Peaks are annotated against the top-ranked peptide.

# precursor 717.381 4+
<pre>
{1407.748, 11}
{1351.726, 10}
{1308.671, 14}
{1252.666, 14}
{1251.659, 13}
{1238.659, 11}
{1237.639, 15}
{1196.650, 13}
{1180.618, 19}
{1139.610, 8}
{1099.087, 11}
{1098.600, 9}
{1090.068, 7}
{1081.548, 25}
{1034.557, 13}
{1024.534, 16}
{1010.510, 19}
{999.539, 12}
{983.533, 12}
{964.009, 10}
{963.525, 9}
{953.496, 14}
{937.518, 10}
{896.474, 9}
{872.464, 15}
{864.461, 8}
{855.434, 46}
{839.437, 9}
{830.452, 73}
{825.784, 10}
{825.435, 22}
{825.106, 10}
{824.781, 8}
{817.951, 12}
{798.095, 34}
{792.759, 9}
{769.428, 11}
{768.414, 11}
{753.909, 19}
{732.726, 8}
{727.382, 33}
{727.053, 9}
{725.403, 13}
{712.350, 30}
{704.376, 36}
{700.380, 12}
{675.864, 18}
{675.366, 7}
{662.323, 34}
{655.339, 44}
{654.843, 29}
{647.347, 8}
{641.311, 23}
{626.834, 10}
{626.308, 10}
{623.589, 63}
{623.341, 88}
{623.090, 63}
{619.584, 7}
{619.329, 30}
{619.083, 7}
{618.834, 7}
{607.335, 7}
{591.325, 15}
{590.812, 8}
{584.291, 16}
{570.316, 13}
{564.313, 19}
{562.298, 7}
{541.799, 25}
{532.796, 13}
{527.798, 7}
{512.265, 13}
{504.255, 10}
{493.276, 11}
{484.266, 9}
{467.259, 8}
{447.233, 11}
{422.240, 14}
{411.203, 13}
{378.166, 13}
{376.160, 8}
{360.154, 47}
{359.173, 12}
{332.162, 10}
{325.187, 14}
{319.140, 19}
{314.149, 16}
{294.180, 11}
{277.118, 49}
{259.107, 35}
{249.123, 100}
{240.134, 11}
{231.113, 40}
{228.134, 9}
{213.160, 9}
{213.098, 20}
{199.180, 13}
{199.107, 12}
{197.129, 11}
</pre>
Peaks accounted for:
213.098	y1 +H[+57.0215]
376.160	y2 +Y
504.255	y3 +K
641.311	y4 +H
712.350	y5 +A
825.435	y6 +L
896.474	y7 +A
1010.510	y8 +N
1081.548	y9 +A
1180.618	y10 +V
590.812	y10 2+
1237.639	y11 +G
619.329	y11 2+
1308.671	y12 +A
654.843	y12 2+
1407.748	y13 +V
704.376	y13 2+
753.909	y14 2+ +V
817.951	y15 2+ +K
963.525	y17 2+ +YQ
1034.557	y19 2+ +AA
732.726	y20 3+ +Q
1196.650	y22 2+ +PV
798.095	y22 3+
830.452	y23 3+ +P
623.090	y23 4+
277.118	b2 +EF
378.166	b3 +T
1090.068	y20-NH3 2+
1139.610	y21-NH3 2+
259.107	b2-H2O
360.154	b3-H2O
249.123	a2
197.129	int(PV)
199.107	int(TP)
228.134	int(VQ)
294.180	int(PPV)
325.187	int(PVQ)
422.240	int(PPVQ)
467.259	int(PVQAA)
493.276	int(PPVQA)
564.313	int(PPVQAA)
623.341	y23 4+ 13C
623.589	y23 4+ 13C2
Best hit: EFTPPVQAAYQKVVAGVANALAHKYH[+57.0215] (uncertain, 40%); else EFTPPVQAAYQKVVAGVANALAHK[+57.0215]YH (outside chance, 15%); else EFTPPVQAAYQKVVAGVANALAH[+57.0215]KYH (outside chance, 15%)
Neutral mass: 2865.495 Da

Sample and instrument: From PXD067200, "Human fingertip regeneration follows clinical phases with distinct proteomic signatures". organism=Homo sapiens. Recorded for this sample: material: wound fluid; clinical group: fingertip amputation wound; treatment: silicone finger cap. Enzymatic digestion was performed using trypsin. Data acquired on Q Exactive HF.